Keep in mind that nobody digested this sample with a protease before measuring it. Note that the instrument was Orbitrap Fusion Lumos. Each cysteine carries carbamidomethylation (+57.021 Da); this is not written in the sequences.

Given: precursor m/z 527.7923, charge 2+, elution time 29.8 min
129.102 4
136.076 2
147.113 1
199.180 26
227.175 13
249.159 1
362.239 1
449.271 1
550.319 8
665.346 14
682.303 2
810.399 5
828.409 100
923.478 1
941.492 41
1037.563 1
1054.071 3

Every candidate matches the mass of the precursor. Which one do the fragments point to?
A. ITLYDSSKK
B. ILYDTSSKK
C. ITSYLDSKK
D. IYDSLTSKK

B, peptide ILYDTSSKK. Per candidate, the matched b and y ions number 4 for A, 8 for B, 3 for C and 3 for D.

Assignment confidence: high
Annotation:
- 147.113: y1
- 362.239: y3
- 449.271: y4
- 550.319: y5
- 665.346: y6
- 828.409: y7
- 941.492: y8
- 227.175: b2
- 129.102: y1-H2O
- 810.399: y7-H2O
- 923.478: y8-H2O
- 199.180: a2
- 136.076: imm(Y)